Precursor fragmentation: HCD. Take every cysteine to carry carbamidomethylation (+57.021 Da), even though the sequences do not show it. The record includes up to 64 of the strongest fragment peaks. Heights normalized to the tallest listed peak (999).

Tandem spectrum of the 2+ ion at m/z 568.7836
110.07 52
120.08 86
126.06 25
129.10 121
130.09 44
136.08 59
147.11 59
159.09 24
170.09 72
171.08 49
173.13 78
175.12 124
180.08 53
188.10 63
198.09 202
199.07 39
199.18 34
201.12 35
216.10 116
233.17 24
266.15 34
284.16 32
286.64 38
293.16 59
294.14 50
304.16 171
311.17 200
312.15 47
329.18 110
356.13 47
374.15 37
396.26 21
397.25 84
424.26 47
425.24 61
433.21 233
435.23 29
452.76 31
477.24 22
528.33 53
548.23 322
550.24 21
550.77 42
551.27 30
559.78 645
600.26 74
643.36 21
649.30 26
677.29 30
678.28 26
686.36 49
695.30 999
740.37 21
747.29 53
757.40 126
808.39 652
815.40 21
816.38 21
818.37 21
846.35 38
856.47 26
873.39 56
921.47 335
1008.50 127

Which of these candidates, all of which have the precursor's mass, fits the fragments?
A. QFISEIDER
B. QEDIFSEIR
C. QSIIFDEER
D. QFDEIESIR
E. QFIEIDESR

Choose C, QSIIFDEER. Number of matched b and y ions: 3 for A, 2 for B, 10 for C, 2 for D and 2 for E.

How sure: near certain, 99%
Peak assignments:
imm(F) 120.08
SI-CO internal 173.13
y1 175.12
a2 188.10
b2-H2O 198.09
b2-NH3 199.07
SI internal 201.12
b2 216.10
y2 304.16
b3-H2O 311.17
b3 329.18
b4-H2O 424.26
b4-NH3 425.24
y3 433.21
y4 548.23
parent-H2O++ 559.78
y5-H2O 677.29
y5-NH3 678.28
b6-H2O 686.36
y5 695.30
y6 808.39
b7-H2O 815.40
b7-NH3 816.38
y7 921.47
y8 1008.50